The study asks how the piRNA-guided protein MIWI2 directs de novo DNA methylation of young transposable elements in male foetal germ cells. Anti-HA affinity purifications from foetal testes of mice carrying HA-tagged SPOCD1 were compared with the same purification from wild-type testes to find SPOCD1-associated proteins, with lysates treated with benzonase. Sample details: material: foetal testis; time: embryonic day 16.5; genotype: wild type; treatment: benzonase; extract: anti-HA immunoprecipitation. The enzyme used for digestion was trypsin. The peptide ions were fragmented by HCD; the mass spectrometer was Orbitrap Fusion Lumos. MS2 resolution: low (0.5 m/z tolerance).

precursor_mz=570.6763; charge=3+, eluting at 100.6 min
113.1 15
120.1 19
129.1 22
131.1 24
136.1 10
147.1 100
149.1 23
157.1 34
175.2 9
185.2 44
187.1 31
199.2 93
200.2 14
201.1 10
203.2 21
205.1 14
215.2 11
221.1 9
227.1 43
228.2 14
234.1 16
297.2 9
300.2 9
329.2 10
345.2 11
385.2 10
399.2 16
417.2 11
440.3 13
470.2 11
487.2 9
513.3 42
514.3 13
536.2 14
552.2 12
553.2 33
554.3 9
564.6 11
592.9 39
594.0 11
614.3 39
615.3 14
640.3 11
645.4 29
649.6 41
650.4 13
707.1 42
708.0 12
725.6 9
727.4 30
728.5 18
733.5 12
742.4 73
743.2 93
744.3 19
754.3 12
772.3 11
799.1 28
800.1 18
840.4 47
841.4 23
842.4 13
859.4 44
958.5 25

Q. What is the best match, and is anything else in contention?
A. {"LLADLGGTELLTPLRK": "99%"}

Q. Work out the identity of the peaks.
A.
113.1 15 ?
120.1 19 ?
129.1 22 ?
131.1 24 ?
136.1 10 ?
147.1 100 y1
149.1 23 ?
157.1 34 ?
175.2 9 ?
185.2 44 ?
187.1 31 ?
199.2 93 a2
200.2 14 ?
201.1 10 ?
203.2 21 ?
205.1 14 ?
215.2 11 ?
221.1 9 ?
227.1 43 b2
228.2 14 ?
234.1 16 ?
297.2 9 ?
300.2 9 ?
329.2 10 ?
345.2 11 ?
385.2 10 a4
399.2 16 y3-NH3
417.2 11 ?
440.3 13 ?
470.2 11 ?
487.2 9 ?
513.3 42 y4
514.3 13 y4 isotope
536.2 14 y9²⁺
552.2 12 ?
553.2 33 ?
554.3 9 ?
564.6 11 ?
592.9 39 y11²⁺
594.0 11 ?
614.3 39 y5
615.3 14 y5 isotope
640.3 11 b7
645.4 29 ?
649.6 41 y12²⁺
650.4 13 ?
707.1 42 y13²⁺
708.0 12 ?
725.6 9 ?
727.4 30 y6
728.5 18 y6 isotope
733.5 12 ?
742.4 73 y14²⁺
743.2 93 ?
744.3 19 ?
754.3 12 ?
772.3 11 ?
799.1 28 y15²⁺
800.1 18 ?
840.4 47 y7
841.4 23 y7 isotope
842.4 13 ?
859.4 44 ?
958.5 25 ?

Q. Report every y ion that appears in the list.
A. y1, y4, y5, y6, y7, y9, y11, y12, y13, y14 and y15.

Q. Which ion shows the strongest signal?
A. At m/z 147.1: y1, corresponding to the last residue (K), charge 1+.